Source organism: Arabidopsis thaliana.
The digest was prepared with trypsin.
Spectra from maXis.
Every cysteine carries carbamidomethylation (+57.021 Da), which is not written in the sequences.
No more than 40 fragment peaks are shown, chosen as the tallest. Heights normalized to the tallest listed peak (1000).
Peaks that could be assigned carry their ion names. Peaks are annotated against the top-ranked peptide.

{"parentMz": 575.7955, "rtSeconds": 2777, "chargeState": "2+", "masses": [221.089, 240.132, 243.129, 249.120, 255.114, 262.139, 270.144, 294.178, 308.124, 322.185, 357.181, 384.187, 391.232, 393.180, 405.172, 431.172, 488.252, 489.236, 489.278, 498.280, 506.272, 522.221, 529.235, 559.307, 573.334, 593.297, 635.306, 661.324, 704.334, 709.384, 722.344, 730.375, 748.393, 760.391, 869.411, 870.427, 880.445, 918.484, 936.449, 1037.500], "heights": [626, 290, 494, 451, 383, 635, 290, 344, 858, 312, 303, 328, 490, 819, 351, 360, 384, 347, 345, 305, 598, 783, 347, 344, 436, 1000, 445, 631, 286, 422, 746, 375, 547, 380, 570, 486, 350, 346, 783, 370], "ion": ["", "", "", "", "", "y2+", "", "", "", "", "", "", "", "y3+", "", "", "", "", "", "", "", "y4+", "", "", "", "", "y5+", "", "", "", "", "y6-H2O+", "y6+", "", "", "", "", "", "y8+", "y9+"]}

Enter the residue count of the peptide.
Number of residues: 10.

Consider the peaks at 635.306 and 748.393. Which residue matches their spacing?
The observed gap, 113.087, agrees with the residue mass of leucine or isoleucine (L/I), 113.084.

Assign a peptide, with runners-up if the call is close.
#1 ITGMLLEMDK [confident]

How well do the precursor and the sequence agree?
Calc. m/z 575.7960, error -0.8 ppm.

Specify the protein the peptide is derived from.
Polyadenylate-binding protein 7 (PAB7, Q9ZQA8), residues 548 to 557 (other genes whose proteins hold it: 1).